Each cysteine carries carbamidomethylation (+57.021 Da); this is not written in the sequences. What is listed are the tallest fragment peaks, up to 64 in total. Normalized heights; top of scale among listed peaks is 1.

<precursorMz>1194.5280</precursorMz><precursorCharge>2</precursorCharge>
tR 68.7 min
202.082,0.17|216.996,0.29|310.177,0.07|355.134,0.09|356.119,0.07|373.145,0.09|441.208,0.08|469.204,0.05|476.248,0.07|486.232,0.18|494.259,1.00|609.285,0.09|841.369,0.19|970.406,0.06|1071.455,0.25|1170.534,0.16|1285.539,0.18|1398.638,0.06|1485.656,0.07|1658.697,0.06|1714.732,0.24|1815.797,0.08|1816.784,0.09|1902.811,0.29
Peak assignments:
310.177 → y2
494.259 → y4
609.285 → y5
841.369 → y7
970.406 → y8
1071.455 → y9
1170.534 → y10
1285.539 → y11
1398.638 → y12
1485.656 → y13
1714.732 → y16
1815.797 → y17
1902.811 → y18
373.145 → b4
486.232 → b5
476.248 → y4-H2O
355.134 → b4-H2O
356.119 → b4-NH3
469.204 → b5-NH3
202.082 → int(NS)
Call: GNSNISTGGDSIDVTETMDPSYK (confidence 0.99)
Modifications: none
Formula: C97H154N26O42S
Theoretical neutral mass: 2387.0435 Da
Error: -0.8 ppm
Bond coverage: 14 of 22
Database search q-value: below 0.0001
Source protein: Glutathione biosynthesis bifunctional protein GshAB (gshAB, Q8DW15)
Species: Streptococcus mutans
Observed mass: 2387.041 Da

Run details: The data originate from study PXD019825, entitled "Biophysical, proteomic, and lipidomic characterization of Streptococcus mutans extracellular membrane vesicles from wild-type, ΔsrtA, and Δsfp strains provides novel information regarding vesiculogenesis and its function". Biological source: Streptococcus mutans serotype C. The sample: material: cytoplasmic membrane; medium: Terleckyj defined medium; genotype: sfp deletion. Cleaved with trypsin. Mass spectrometer used: Q Exactive HF.